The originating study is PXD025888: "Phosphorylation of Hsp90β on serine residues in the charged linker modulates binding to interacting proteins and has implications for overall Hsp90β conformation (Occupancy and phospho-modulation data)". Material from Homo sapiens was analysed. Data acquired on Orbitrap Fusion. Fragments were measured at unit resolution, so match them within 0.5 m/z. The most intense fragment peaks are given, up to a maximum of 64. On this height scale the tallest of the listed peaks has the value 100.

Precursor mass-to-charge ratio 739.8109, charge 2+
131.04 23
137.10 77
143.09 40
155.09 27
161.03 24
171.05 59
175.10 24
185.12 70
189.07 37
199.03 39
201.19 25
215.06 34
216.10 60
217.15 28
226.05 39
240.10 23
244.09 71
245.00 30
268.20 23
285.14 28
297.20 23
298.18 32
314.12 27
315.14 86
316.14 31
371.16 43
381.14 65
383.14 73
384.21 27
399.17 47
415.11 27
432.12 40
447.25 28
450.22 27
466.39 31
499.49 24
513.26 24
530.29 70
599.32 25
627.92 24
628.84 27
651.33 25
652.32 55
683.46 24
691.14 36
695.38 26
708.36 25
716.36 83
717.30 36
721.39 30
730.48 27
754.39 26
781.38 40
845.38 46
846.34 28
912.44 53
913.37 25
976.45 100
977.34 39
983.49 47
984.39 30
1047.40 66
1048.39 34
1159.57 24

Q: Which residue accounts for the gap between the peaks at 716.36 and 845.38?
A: gap=129.02; residue=glutamate (E); residue mass=129.04

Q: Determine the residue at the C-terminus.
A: Residue: lysine (K).

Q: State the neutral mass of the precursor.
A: Neutral mass = 2 × (m/z − 1.00728) = 1477.607 Da.

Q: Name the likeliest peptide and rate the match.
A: STNEAMEWM(ox)NNK(+8) (almost certain, 99%)

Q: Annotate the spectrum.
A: y1 +K(+8) at 155.09; y3 +NN at 383.14; y4 +M(ox) at 530.29; y5 +W at 716.36; y6 +E at 845.38; y7 +M at 976.45; y8 +A at 1047.40; b2 +ST at 189.07; b4 +NE at 432.12; y1-H2O at 137.10; y4-NH3 at 513.26; b2-H2O at 171.05; b3-H2O at 285.14; b4-NH3 at 415.11; a2 at 161.03; y3 isotope at 384.21; y5 isotope at 717.30; y6 isotope at 846.34; y7 isotope at 977.34; y8 isotope at 1048.39

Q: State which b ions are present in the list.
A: b2 and b4.

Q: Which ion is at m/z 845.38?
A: m/z: 845.38 | Ion: y6 | Description: the last 6 residues (EWMNNK), charge 1+

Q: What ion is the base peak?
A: m/z 976.45: y7, the last 7 residues (MEWMNNK), charge 1+.

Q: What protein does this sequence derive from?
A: Heat shock 70 kDa protein 4 (HSPA4, P34932), residues 737 to 748.